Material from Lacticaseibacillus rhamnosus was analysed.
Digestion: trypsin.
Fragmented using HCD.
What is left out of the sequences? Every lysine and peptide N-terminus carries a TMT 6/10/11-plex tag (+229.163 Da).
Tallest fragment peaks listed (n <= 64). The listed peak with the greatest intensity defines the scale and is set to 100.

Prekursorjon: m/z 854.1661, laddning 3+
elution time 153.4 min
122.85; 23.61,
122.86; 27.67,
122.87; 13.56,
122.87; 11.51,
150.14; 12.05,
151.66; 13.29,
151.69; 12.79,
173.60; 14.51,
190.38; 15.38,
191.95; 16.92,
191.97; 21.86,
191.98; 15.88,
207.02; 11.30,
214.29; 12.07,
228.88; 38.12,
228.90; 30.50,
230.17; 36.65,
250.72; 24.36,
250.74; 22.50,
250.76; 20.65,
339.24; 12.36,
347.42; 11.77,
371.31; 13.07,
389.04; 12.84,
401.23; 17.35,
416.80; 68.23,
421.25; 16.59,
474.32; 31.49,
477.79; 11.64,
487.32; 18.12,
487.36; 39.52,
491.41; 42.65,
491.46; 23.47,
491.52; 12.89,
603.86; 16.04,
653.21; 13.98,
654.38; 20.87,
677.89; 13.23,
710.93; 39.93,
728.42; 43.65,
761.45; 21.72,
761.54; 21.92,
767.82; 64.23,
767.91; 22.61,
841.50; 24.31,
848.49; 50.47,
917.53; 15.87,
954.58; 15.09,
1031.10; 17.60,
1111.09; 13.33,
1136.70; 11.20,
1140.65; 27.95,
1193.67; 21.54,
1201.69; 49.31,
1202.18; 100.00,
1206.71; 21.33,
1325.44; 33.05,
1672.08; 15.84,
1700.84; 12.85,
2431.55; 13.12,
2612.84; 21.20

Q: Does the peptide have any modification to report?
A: No, nothing to report.

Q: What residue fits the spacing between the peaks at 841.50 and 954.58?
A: They sit 113.08 apart, and that matches leucine or isoleucine (L/I) (residue mass 113.08).

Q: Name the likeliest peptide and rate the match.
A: NGVLDILADLTGSDDVKK (99%)

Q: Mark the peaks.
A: 416.80 is y3(2+); 474.32 is y4(2+); 1206.71 is y7; 603.86 is y7(2+); 654.38 is y8(2+); 710.93 is y9(2+); 1031.10 is y15(2+); 401.23 is b2; 728.42 is b5; 841.50 is b6; 954.58 is b7; 1140.65 is b9; 848.49 is parent-NH3(3+); 230.17 is whole tag

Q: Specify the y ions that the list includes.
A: y3, y4, y7, y8, y9 and y15.

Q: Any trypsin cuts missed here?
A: Yes, 1; the enzyme did not cut after K17.

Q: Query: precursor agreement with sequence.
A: The theoretical m/z is 854.1649, which gives an error of +1.4 ppm.